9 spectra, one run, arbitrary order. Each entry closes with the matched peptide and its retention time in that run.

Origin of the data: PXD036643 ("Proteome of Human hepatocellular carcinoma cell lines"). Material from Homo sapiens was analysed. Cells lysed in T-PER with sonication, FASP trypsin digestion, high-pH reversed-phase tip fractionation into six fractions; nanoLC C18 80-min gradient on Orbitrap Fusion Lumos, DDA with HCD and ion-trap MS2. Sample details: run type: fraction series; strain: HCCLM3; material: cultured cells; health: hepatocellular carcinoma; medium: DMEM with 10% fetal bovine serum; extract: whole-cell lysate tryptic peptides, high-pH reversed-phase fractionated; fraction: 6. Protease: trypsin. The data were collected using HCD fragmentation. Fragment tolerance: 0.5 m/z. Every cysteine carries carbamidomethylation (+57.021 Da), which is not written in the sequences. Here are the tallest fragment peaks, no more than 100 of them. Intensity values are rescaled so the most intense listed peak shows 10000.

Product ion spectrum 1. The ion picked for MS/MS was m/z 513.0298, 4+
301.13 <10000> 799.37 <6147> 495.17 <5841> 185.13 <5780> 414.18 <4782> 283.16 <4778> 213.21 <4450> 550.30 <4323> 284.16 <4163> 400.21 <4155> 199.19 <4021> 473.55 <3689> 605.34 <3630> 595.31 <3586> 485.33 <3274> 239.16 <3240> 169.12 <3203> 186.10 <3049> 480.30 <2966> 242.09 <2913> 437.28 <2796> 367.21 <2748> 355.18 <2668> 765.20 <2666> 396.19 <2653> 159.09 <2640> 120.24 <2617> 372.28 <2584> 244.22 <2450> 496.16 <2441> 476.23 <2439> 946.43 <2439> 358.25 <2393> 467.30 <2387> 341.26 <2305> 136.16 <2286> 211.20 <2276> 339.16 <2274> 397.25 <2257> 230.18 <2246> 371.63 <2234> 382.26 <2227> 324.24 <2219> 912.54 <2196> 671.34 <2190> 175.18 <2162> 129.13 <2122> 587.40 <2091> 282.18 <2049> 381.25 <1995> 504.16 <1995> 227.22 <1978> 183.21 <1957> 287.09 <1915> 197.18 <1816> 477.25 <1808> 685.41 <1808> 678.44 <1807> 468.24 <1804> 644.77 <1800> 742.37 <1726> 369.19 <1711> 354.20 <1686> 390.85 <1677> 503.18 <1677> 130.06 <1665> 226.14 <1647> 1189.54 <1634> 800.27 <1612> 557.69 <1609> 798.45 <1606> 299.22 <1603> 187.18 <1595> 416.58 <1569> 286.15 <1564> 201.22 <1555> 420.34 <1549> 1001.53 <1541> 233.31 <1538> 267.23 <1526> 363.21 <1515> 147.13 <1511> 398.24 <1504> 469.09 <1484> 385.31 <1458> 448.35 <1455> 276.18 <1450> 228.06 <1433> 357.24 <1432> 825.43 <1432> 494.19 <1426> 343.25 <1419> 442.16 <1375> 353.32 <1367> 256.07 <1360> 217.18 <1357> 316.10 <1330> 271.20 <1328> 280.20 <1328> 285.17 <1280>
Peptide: HTIKPALVGWFGHELSTR
Assignment confidence: 0.99
Fragment annotation: 159.09 (imm W), 175.18 (y1), 211.20 (a2), 239.16 (b2), 276.18 (y2), 324.24 (a3), 363.21 (y3), 381.25 (b7(2+)), 400.21 (y7(2+)), 476.23 (y4), 480.30 (b4), 595.31 (y10(2+)), 605.34 (y5), 644.77 (y11(2+)), 742.37 (y6), 799.37 (y7), 800.27 (y7 13C), 946.43 (y8), 1189.54 (y10)
tR = 56.5 min

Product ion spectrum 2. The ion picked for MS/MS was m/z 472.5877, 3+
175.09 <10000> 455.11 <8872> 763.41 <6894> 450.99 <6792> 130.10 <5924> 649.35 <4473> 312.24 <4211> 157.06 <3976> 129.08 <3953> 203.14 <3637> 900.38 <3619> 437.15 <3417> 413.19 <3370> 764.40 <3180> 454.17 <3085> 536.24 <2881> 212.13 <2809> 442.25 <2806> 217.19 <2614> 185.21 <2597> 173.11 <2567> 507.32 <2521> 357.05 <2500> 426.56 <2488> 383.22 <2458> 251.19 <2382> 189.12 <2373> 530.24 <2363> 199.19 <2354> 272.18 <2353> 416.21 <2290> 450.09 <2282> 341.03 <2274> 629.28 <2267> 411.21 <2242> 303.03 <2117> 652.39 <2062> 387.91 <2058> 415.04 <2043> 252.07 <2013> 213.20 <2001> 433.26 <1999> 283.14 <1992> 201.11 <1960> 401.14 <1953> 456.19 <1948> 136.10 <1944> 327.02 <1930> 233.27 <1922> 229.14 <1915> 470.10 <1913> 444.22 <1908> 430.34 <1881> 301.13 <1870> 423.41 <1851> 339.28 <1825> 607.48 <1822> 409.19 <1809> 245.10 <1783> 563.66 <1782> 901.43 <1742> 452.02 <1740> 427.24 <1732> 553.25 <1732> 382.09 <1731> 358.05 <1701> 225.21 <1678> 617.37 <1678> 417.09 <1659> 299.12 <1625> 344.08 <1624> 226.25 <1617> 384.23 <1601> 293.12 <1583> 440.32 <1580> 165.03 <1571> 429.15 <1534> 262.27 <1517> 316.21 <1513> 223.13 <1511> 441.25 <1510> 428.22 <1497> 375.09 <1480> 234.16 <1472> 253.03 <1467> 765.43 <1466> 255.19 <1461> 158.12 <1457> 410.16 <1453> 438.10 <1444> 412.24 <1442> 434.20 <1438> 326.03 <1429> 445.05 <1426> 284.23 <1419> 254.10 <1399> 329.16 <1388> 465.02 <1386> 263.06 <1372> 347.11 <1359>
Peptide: TTSILHNLSHHR
Assignment confidence: 0.99
Fragment annotation: 157.06 (y1-18), 175.09 (y1), 203.14 (b2), 312.24 (y2), 450.99 (y7(2+)), 507.32 (y8(2+)), 536.24 (y4), 607.48 (y10(2+)), 649.35 (y5), 763.41 (y6), 764.40 (y6 13C), 900.38 (y7), 901.43 (y7 13C)
tR = 21.7 min

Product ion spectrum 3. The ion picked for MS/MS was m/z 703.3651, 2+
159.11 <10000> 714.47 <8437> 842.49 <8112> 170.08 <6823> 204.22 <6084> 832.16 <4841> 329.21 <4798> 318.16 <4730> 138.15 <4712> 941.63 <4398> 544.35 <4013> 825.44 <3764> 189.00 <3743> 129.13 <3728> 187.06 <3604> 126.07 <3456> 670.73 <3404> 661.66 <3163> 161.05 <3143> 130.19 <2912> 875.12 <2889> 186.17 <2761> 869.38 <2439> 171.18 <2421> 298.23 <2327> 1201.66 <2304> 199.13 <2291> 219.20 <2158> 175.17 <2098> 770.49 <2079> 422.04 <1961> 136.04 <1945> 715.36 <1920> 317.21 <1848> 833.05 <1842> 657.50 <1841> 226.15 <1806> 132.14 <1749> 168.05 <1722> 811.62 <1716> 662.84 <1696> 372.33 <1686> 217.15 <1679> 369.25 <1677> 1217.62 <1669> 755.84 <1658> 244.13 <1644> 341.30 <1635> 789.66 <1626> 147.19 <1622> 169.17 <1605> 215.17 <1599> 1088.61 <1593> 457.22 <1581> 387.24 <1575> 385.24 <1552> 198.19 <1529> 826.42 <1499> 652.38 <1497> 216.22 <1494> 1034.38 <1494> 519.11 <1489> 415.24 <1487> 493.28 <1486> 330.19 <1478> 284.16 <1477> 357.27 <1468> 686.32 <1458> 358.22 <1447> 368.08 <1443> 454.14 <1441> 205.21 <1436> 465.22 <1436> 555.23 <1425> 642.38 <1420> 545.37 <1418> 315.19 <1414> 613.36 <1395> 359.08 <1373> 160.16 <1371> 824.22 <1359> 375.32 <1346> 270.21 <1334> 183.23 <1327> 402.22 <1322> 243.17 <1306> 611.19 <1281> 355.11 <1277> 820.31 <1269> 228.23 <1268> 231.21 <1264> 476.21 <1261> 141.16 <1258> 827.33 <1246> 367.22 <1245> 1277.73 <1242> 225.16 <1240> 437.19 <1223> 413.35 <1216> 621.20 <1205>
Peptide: GMEFVQGLSKPGR
Assignment confidence: 0.99
Fragment annotation: 161.05 (a2), 175.17 (y1), 189.00 (b2), 215.17 (y2-17), 318.16 (b3), 329.21 (y3), 437.19 (a4), 457.22 (y4), 465.22 (b4), 544.35 (y5), 545.37 (y5 13C), 657.50 (y6), 714.47 (y7), 715.36 (y7 13C), 825.44 (y8-17), 826.42 (y8-17 13C), 842.49 (y8), 941.63 (y9), 1088.61 (y10), 1217.62 (y11)
tR = 43.1 min

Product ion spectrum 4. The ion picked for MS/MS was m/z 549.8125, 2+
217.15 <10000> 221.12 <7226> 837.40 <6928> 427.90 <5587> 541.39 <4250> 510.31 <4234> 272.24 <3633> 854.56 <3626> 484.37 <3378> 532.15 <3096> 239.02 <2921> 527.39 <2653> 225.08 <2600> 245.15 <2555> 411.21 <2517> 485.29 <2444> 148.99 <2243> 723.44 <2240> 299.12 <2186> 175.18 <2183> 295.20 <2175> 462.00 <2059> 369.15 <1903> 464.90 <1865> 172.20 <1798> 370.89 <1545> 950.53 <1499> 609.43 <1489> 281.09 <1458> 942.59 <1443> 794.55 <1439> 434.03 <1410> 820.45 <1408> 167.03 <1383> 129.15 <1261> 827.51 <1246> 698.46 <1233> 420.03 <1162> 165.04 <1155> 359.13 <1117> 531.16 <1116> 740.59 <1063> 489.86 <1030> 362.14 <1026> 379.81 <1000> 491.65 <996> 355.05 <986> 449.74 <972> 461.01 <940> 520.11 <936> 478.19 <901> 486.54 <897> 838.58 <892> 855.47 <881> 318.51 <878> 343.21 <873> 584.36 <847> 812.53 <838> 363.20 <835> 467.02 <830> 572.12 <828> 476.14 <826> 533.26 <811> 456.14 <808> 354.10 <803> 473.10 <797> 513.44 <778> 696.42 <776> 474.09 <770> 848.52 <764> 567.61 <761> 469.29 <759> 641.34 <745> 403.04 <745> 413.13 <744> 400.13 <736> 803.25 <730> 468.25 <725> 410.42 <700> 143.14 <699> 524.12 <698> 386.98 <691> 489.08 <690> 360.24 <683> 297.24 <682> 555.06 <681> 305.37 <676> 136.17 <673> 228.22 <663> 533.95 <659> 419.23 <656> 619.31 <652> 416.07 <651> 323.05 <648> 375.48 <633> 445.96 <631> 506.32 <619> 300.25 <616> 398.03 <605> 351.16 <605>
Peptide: MLNNVVRPR
Assignment confidence: 0.99
Fragment annotation: 175.18 (y1), 217.15 (a2), 245.15 (b2), 272.24 (y2), 359.13 (b3), 370.89 (y6(2+)), 427.90 (y7(2+)), 484.37 (y8(2+)), 527.39 (y4), 609.43 (y5-17), 723.44 (y6-17), 740.59 (y6), 827.51 (b7), 854.56 (y7), 855.47 (y7 13C)
tR = 25.0 min

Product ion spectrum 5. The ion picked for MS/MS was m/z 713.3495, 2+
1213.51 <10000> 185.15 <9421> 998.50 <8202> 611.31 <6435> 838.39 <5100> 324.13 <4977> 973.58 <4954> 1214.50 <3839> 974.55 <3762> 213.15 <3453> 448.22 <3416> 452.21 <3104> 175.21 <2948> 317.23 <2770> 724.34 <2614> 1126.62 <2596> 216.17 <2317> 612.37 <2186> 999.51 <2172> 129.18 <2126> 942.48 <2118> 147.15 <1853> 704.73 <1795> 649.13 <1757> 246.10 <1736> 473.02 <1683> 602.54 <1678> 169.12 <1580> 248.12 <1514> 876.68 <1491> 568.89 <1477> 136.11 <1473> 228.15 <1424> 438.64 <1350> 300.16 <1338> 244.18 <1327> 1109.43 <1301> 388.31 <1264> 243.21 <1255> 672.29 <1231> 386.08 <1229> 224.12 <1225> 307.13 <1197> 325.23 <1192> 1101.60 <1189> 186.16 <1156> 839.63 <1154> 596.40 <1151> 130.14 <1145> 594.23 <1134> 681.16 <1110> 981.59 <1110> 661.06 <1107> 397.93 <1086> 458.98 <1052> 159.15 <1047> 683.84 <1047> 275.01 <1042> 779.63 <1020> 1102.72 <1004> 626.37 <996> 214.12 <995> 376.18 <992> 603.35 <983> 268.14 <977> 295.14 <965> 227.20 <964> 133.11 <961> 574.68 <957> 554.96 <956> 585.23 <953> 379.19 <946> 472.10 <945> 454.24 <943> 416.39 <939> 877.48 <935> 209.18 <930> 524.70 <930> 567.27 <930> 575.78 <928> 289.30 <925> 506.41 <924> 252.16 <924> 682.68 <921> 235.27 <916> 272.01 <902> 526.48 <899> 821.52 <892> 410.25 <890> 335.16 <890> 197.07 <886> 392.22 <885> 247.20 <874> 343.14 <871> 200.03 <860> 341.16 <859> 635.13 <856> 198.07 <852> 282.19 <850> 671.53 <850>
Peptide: LVSQCNLYMAAR
Assignment confidence: 0.99
Fragment annotation: 136.11 (imm Y), 175.21 (y1), 185.15 (a2), 213.15 (b2), 228.15 (y2-18), 246.10 (y2), 282.19 (b3-18), 300.16 (b3), 317.23 (y3), 410.25 (b4-18), 448.22 (y4), 594.23 (y5-17), 611.31 (y5), 612.37 (y5 13C), 724.34 (y6), 838.39 (y7), 998.50 (y8), 999.51 (y8 13C), 1109.43 (b9), 1126.62 (y9), 1213.51 (y10), 1214.50 (y10 13C)
tR = 42.3 min

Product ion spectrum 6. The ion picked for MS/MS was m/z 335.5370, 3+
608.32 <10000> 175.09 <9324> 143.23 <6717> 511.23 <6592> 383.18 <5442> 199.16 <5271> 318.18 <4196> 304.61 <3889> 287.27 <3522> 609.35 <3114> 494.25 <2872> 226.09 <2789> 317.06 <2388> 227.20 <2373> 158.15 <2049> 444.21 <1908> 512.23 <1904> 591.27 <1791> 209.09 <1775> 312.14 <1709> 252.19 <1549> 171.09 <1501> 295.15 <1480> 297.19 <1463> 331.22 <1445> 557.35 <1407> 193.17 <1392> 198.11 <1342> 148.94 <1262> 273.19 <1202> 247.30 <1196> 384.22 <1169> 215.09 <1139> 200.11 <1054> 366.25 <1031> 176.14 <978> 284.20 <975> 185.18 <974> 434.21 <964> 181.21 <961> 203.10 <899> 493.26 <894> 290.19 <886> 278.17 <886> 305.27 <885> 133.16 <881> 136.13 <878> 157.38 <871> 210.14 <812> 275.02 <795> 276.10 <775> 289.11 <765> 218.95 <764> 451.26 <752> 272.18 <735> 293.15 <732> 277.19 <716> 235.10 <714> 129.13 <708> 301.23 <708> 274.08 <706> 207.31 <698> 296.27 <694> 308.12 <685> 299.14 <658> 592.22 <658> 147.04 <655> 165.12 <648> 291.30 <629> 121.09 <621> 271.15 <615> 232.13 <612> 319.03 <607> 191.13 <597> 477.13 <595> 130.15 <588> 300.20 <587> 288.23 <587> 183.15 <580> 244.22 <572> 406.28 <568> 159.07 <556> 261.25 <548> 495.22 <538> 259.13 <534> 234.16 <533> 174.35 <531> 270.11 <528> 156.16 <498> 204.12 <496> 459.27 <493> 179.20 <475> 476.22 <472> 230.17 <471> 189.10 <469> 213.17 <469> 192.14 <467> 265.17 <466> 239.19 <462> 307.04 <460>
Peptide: ILGIPQAHR
Assignment confidence: 0.99
Fragment annotation: 175.09 (y1), 199.16 (a2 or b4(2+)), 284.20 (b3), 295.15 (y2-17), 304.61 (y5(2+)), 312.14 (y2), 383.18 (y3), 384.22 (y3 13C), 494.25 (b5 or y4-17), 511.23 (y4), 512.23 (y4 13C), 608.32 (y5), 609.35 (y5 13C)
tR = 35.2 min

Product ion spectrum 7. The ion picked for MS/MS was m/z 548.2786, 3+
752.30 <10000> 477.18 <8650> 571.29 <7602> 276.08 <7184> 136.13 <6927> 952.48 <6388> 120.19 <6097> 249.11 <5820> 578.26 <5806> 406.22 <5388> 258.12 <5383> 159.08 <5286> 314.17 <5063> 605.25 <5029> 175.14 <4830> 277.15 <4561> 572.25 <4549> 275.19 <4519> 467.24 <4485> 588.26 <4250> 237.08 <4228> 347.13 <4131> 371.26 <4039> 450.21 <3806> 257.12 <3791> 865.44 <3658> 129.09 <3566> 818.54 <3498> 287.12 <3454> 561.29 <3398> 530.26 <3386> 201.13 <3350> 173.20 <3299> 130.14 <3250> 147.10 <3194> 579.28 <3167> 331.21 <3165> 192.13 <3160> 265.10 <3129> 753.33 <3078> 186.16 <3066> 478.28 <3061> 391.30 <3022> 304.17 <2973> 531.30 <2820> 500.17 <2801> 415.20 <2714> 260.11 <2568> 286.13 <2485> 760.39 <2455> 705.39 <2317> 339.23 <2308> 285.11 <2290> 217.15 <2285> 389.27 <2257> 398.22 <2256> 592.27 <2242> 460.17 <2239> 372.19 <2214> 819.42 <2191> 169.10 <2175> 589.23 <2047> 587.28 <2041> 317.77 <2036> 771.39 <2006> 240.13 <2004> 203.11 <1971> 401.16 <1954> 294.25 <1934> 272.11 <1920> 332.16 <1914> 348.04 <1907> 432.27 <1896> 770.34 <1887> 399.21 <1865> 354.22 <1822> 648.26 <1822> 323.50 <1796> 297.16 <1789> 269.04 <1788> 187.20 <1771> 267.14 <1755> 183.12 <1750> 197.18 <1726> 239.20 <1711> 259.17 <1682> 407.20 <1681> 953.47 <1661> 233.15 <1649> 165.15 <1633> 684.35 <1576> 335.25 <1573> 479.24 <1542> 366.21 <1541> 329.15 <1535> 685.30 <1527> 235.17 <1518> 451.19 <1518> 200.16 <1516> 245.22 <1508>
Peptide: YTGQQISLFQAMQK
Assignment confidence: 0.99
Fragment annotation: 120.19 (imm F), 129.09 (y1-18), 136.13 (imm Y), 147.10 (y1), 237.08 (a2), 257.12 (y2-18), 265.10 (b2), 275.19 (y2), 304.17 (b3-18), 406.22 (y3), 407.20 (y3 13C), 450.21 (b4), 451.19 (b4 13C), 477.18 (y4), 478.28 (y4 13C), 578.26 (b5), 587.28 (y5-18), 605.25 (y5), 752.30 (y6), 753.33 (y6 13C), 760.39 (b7-18), 865.44 (y7), 952.48 (y8), 953.47 (y8 13C)
tR = 59.8 min

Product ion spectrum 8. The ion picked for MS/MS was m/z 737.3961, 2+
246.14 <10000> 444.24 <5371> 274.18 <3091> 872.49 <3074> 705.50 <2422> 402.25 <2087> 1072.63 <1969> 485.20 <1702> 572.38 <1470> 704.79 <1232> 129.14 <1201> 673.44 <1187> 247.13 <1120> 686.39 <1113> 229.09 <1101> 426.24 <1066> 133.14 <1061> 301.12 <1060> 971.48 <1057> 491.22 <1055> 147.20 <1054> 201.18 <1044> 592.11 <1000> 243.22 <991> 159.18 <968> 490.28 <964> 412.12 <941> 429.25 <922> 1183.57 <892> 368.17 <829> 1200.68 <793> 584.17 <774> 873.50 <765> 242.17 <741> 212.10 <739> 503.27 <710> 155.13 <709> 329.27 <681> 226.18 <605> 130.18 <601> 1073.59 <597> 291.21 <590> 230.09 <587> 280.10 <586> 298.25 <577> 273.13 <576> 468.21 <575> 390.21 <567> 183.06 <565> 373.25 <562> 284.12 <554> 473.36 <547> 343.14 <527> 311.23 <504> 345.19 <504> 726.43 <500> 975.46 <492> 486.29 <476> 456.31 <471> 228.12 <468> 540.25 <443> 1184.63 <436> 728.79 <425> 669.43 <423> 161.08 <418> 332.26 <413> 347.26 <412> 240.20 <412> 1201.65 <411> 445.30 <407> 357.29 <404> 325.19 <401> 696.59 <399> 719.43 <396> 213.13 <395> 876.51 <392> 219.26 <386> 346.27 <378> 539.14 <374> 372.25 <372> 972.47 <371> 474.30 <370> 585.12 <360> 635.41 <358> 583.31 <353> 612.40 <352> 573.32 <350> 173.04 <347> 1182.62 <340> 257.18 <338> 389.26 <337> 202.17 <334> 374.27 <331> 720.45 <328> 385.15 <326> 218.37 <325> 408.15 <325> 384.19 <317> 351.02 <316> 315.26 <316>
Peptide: CLQTVWNKPTVK
Assignment confidence: 0.99
Fragment annotation: 129.14 (y1-18), 133.14 (a1), 147.20 (y1), 159.18 (imm W), 228.12 (y2-18), 229.09 (y2-17), 246.14 (y2 or a2), 274.18 (b2), 329.27 (y3-18), 347.26 (y3), 384.19 (b3-18), 385.15 (b3-17), 402.25 (b3), 426.24 (y4-18), 444.24 (y4), 445.30 (y4 13C), 485.20 (b4-18), 503.27 (b4), 572.38 (y5), 573.32 (y5 13C), 669.43 (y6-17), 686.39 (y6), 872.49 (y7), 873.50 (y7 13C), 971.48 (y8), 972.47 (y8 13C), 1072.63 (y9), 1073.59 (y9 13C), 1182.62 (y10-18), 1183.57 (y10-17), 1184.63 (y10-17 13C), 1200.68 (y10), 1201.65 (y10 13C)
tR = 36.0 min

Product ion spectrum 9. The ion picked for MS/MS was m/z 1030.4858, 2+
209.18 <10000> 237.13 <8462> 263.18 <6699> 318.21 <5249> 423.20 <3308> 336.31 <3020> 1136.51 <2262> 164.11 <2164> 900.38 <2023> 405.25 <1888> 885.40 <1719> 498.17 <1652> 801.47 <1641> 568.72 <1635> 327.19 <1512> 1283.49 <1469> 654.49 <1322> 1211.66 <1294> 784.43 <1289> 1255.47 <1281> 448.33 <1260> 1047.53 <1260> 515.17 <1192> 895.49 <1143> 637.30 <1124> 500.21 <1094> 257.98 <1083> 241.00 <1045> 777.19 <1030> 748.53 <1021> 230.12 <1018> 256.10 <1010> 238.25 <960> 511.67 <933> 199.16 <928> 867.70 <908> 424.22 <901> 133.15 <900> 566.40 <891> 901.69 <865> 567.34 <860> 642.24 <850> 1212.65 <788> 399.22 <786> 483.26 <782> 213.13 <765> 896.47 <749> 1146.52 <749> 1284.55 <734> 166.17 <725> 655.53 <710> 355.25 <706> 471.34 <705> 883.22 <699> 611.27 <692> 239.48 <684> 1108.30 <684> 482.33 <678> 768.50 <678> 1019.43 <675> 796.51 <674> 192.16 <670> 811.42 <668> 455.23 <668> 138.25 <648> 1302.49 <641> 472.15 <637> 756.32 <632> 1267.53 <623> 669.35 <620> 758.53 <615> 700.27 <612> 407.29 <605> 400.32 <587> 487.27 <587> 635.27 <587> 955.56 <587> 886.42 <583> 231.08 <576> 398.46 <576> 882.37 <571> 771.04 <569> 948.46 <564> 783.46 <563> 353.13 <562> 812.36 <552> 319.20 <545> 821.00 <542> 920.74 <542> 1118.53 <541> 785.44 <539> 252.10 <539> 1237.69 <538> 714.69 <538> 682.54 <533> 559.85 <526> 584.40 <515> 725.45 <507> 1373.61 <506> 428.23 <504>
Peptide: HVVFTAETHNFPTGVCPF
Assignment confidence: 0.99
Fragment annotation: 166.17 (y1), 209.18 (a2), 237.13 (b2), 263.18 (y2), 318.21 (b3-18), 336.31 (b3), 405.25 (y3-18), 423.20 (y3), 424.22 (y3 13C), 455.23 (a4), 483.26 (b4), 566.40 (b5-18), 584.40 (b5), 637.30 (b6-18), 756.32 (a7), 784.43 (b7), 785.44 (b7 13C), 885.40 (b8), 886.42 (b8 13C), 1118.53 (b10-18), 1136.51 (b10), 1283.49 (b11), 1284.55 (b11 13C)
tR = 60.2 min